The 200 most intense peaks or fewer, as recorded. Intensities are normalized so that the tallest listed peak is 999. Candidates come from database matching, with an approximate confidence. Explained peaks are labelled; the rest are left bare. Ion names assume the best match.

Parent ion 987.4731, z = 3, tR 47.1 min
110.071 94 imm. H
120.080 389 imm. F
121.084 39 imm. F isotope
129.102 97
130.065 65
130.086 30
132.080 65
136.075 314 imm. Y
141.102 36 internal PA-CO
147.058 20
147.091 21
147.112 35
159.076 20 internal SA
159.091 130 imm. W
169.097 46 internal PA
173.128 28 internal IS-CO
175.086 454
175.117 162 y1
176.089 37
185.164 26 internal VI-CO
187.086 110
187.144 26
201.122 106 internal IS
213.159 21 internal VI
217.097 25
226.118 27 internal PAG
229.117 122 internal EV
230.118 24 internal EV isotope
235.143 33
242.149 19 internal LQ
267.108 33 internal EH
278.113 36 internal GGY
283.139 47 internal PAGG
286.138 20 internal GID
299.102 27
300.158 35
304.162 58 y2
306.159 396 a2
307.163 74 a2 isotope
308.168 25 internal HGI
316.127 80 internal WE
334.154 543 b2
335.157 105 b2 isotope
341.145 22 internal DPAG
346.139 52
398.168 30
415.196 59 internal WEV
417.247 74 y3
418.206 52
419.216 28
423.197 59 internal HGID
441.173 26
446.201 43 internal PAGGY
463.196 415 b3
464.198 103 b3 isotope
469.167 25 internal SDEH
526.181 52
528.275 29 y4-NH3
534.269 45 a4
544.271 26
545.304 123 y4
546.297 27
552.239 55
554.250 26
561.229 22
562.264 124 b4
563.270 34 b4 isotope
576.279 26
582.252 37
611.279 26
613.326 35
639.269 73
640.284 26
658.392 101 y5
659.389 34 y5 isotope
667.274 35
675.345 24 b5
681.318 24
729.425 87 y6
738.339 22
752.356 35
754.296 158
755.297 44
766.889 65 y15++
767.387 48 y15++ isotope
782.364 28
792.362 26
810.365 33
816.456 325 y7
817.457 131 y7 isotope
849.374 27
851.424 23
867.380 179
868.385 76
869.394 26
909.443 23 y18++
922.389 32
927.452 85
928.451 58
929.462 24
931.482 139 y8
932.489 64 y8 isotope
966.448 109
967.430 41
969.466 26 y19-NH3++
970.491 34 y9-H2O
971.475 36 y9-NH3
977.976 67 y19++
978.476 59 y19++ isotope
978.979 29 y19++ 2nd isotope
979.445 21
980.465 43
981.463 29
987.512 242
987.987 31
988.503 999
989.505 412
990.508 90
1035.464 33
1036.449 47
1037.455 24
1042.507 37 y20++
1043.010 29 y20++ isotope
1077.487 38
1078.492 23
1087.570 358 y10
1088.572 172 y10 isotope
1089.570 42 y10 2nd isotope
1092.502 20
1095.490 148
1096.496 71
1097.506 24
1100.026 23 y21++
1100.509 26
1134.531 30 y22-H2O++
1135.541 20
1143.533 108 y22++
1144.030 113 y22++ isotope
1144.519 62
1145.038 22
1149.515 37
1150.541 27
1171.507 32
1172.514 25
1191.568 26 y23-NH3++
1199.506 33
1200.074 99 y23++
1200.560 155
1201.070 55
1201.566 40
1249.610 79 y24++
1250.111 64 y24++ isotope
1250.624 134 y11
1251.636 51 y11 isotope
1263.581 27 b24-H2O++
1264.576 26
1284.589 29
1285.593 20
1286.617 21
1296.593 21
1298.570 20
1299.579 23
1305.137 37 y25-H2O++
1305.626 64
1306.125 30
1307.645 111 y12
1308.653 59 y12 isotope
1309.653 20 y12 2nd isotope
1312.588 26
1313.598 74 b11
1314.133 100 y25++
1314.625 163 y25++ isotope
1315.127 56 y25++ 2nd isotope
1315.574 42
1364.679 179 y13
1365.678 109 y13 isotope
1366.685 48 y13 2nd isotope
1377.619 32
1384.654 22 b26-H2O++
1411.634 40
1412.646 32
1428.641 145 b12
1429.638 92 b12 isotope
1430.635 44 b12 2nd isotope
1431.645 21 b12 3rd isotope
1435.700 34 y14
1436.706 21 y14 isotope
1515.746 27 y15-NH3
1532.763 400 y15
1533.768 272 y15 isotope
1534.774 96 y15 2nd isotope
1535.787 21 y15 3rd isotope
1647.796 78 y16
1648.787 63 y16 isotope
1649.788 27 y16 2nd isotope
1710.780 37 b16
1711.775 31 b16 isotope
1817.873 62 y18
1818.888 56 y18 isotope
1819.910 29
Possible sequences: {"FWEVISDEHGIDPAGGYVGDSALQLER": 0.99}
PTMs: none
Formula: C132H194N34O44
Calculated monoisotopic mass: 2959.3988 Da
Matched intensity: 61%
Bonds covered: 23 of 26
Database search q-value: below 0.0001
Protein: Tubulin beta-6 chain (TUBB6, Q9BUF5)
Protein positions: 20-46
Organism: Homo sapiens
Order taken from the database: F1-W2, G10-I11, V18-G19

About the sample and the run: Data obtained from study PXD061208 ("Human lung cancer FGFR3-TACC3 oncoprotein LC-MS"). The sample originates from Homo sapiens. Proteins were digested with trypsin. Which instrument and fragmentation? Orbitrap Exploris 480 and HCD.